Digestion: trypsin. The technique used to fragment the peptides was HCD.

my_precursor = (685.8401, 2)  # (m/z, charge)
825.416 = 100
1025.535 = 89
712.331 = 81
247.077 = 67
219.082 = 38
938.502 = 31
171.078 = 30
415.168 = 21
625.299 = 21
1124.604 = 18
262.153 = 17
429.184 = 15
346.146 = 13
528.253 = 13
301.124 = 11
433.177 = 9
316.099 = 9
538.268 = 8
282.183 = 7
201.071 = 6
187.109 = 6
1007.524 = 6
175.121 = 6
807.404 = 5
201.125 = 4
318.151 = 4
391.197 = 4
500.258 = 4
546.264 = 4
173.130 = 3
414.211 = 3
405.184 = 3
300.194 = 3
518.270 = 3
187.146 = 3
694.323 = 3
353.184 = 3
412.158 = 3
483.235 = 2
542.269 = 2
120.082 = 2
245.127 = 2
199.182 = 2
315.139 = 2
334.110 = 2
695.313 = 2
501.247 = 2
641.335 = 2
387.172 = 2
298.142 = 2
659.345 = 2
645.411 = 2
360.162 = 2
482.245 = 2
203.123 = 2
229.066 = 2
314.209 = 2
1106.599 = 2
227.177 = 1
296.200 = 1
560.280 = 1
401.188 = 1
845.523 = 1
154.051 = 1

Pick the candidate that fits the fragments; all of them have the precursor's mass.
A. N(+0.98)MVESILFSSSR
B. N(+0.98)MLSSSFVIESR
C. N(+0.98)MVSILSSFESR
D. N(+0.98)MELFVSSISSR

C, sequence N(+0.98)MVSILSSFESR.

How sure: 0.99
Annotation: {"175.121": "y1", "262.153": "y2", "391.197": "y3", "538.268": "y4", "625.299": "y5", "712.331": "y6", "825.416": "y7", "938.502": "y8", "1025.535": "y9", "1124.604": "y10", "247.077": "b2", "346.146": "b3", "433.177": "b4", "546.264": "b5", "659.345": "b6", "245.127": "y2-NH3", "694.323": "y6-H2O", "807.404": "y7-H2O", "1007.524": "y9-H2O", "1106.599": "y10-H2O", "229.066": "b2-H2O", "415.168": "b4-H2O", "528.253": "b5-H2O", "641.335": "b6-H2O", "219.082": "a2", "318.151": "a3", "405.184": "a4", "518.270": "a5", "173.130": "internal SI-CO", "187.109": "internal VS", "199.182": "internal IL-CO", "201.125": "internal SI", "227.177": "internal IL", "282.183": "internal VSI-H2O", "296.200": "internal SIL-H2O", "300.194": "internal VSI", "314.209": "internal SIL", "120.082": "imm F"}